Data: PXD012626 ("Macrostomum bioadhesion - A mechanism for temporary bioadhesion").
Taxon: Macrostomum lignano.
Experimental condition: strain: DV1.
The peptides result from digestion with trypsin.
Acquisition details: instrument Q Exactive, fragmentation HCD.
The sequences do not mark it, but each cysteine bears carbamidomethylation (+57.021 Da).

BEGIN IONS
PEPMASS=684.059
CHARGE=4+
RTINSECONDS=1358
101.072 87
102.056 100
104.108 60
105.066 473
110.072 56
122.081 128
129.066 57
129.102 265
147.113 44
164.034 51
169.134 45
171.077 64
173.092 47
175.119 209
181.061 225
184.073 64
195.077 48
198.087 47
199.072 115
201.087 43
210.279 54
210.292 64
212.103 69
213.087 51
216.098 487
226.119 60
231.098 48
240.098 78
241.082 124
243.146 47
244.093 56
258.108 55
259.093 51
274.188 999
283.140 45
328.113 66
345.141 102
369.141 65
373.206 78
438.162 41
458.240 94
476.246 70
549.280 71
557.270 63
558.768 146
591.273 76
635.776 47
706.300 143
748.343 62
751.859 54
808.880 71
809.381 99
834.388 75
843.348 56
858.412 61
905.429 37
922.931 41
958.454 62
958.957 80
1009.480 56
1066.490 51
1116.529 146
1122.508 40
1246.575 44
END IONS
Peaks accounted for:
y1+ +R	175.12
y2+ +V	274.19
y4+ +SD	476.25
y5+ +D	591.27
y6+ +D	706.30
y7+ +K	834.39
y8+ +A	905.43
y10+ +PN	1116.53
y10++	558.77
y13++ +KEE	751.86
y14++ +N	808.88
y15++ +V	858.41
y16++ +E	922.93
y17++ +A	958.45
y19++ +DT	1066.49
b2+ +SQ	216.10
b3+ +E	345.14
y4-H2O+	458.24
b2-H2O+	198.09
b2-NH3+	199.07
b3-NH3+	328.11
internal TA	173.09
internal AE	201.09
internal PN	212.10
internal EE-CO	231.10
internal QE-H2O	240.10
internal EE-H2O	241.08
internal NK	243.15
internal QD	244.09
internal QE	258.11
internal EE	259.09
internal PNA	283.14
Q immonium	101.07
E immonium	102.06
y14++ 13C	809.38
y17++ 13C	958.96
Sequence: SQEEQDTAEVNKEEPNAKDDSDVR
Chance of being right: 0.99
Modified residues: none; Intensity explained: 63%; Bond coverage: 16 of 23